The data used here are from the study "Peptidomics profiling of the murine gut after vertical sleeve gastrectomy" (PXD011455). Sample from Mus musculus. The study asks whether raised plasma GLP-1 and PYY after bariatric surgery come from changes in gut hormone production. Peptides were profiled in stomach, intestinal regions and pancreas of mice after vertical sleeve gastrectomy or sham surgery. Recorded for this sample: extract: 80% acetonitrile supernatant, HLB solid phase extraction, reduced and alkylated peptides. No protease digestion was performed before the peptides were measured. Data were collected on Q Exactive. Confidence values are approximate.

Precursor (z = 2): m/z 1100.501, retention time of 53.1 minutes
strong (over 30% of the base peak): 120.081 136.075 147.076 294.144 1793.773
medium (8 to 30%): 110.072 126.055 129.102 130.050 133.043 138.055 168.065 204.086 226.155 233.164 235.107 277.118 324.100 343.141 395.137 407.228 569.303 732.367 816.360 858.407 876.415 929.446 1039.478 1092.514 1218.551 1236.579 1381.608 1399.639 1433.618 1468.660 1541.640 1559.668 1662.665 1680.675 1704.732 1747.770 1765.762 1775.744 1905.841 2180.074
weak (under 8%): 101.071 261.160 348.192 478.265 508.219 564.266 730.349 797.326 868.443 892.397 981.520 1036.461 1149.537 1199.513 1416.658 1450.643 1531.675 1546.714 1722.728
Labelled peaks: 147.076 -> y1, 294.144 -> y2, 407.228 -> y3, 478.265 -> y4, 730.349 -> b7, 858.407 -> b8, 929.446 -> b9, 1092.514 -> b10, 1149.537 -> b11, 1236.579 -> b12, 1399.639 -> b13, 1559.668 -> b14, 1722.728 -> b15, 1793.773 -> b16, 130.050 -> y1-NH3, 277.118 -> y2-NH3, 343.141 -> b3-H2O, 1218.551 -> b12-H2O, 1381.608 -> b13-H2O, 1541.640 -> b14-H2O, 1704.732 -> b15-H2O, 1775.744 -> b16-H2O, 1531.675 -> a14, 1765.762 -> a16, 226.155 -> internal PK, 233.164 -> internal LF-CO, 235.107 -> internal AY, 261.160 -> internal LF, 324.100 -> internal YC[+57.0215], 348.192 -> internal YAL, 395.137 -> internal C[+57.0215]YA, 508.219 -> internal C[+57.0215]YAL, 569.303 -> internal PKGSQA, 101.071 -> imm. Q, 120.081 -> imm. F, 133.043 -> imm. C(cam), 136.075 -> imm. Y
Top candidate: ISC[+57.0215]PKGSQAYGSYC[+57.0215]YALFQ
Probability: 0.99
Other possibilities: n/a
Modified residues: carbamidomethylation on C3 and carbamidomethylation on C14; Molecular formula: C98H142N24O30S2; Monoisotopic mass: 2198.9765 Da; Cleavages seen: 12 of 18; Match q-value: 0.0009; Protein: Regenerating islet-derived protein 3-beta (Reg3b, P35230); Location: 38-56; Taxon: Mus musculus